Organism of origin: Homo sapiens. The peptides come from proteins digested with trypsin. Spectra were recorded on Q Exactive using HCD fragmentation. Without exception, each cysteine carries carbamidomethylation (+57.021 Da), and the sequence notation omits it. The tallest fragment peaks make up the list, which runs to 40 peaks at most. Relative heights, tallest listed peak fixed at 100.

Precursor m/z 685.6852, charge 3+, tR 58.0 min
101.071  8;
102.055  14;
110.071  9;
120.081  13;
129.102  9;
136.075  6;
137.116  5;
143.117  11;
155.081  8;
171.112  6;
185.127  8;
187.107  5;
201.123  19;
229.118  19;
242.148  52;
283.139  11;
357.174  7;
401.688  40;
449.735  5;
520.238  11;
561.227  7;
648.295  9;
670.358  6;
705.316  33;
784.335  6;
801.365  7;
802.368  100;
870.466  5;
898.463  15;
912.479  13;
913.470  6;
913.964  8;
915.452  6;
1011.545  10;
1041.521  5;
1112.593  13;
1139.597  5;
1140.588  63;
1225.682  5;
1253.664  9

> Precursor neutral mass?
With 1.00728 as the proton mass, (m/z − 1.00728) × 3 = 2054.034 Da.

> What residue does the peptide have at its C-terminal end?
Arginine, symbol R.

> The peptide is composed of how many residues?
Its length is 17 residues.

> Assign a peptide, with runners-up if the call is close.
VEFLR[+10.0083]NELEIPGQYDGR[+10.0083]
Reliability: confident

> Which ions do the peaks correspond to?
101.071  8 imm. Q;
102.055  14 imm. E;
110.071  9 none;
120.081  13 imm. F;
129.102  9 none;
136.075  6 imm. Y;
137.116  5 none;
143.117  11 none;
155.081  8 internal PG;
171.112  6 none;
185.127  8 y1;
187.107  5 none;
201.123  19 a2;
229.118  19 b2;
242.148  52 y2;
283.139  11 internal PGQ;
357.174  7 y3;
401.688  40 y7^2;
449.735  5 b7^2;
520.238  11 y4;
561.227  7 internal PGQYD;
648.295  9 y5;
670.358  6 none;
705.316  33 y6;
784.335  6 none;
801.365  7 none;
802.368  100 y7;
870.466  5 a7;
898.463  15 b7;
912.479  13 none;
913.470  6 none;
913.964  8 y15^2;
915.452  6 y8;
1011.545  10 b8;
1041.521  5 none;
1112.593  13 a9;
1139.597  5 none;
1140.588  63 b9;
1225.682  5 a10;
1253.664  9 b10

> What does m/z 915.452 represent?
It is y8 at m/z 915.452: the last 8 residues (IPGQYDGR), charge 1+.

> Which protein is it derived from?
DNA-dependent protein kinase catalytic subunit (PRKDC, P78527), residues 3692 to 3708.

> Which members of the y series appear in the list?
y1, y2, y3, y4, y5, y6, y7, y8 and y15.